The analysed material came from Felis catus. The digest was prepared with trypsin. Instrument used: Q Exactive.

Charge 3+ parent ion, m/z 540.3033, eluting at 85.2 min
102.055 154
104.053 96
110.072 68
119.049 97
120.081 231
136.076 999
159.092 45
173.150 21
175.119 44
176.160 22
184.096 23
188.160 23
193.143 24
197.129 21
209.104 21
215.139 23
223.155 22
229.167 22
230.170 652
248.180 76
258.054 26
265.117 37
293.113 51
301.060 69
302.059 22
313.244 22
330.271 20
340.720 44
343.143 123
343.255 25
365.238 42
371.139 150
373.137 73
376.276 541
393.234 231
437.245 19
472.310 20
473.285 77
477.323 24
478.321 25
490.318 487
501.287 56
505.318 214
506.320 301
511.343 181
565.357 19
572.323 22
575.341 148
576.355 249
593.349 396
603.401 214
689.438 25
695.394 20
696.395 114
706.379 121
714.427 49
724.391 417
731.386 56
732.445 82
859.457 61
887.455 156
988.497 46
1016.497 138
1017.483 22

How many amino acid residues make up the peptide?
It has 9 residues.

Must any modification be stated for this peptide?
Yes, report a TMT 6/10/11-plex tag on the N-terminus and a TMT 6/10/11-plex tag on K9.

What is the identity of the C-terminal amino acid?
Lysine, K.

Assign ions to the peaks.
102.055	imm. E
104.053	imm. M
136.076	imm. Y
230.170	cleaved tag
265.117	int. YE-CO
293.113	int. YE
365.238	a1
376.276	y1
393.234	b1
472.310	y2-H2O
478.321	a2
490.318	y2
506.320	b2
565.357	a3
575.341	b3-H2O
593.349	b3
603.401	y3
696.395	a4
706.379	b4-H2O
724.391	b4
732.445	y4
859.457	a5
887.455	b5
988.497	a6
1016.497	b6

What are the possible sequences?
1) [TMT6plex]-YISMYELNK[TMT6plex], secure, 99%

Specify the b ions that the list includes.
b1, b2, b3, b4, b5 and b6.